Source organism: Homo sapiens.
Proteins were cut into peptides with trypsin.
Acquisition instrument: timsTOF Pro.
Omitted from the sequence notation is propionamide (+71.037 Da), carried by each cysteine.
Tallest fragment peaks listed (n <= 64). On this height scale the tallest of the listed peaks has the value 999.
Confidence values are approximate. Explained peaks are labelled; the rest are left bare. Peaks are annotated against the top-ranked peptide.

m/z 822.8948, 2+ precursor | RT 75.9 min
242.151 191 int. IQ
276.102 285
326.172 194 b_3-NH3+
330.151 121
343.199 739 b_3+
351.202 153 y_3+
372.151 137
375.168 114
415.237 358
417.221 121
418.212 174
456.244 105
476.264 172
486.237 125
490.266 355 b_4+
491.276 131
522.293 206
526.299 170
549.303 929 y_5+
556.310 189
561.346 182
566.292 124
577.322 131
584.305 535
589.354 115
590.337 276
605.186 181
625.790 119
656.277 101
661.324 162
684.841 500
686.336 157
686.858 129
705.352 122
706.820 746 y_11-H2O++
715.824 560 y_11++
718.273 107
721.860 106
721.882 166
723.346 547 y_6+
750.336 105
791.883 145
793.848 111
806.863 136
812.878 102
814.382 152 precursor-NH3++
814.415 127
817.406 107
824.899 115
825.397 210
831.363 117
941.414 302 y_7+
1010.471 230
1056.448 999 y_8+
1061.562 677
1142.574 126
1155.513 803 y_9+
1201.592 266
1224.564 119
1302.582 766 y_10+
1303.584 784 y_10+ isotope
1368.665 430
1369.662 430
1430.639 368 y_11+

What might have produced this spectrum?
TIQFVDW(+31.99)CPTGFK
Confidence: 90%
Also possible: -

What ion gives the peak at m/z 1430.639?
Peak m/z 1430.639 -> y_11+: the last 11 residues (QFVDWCPTGFK), charge 1+.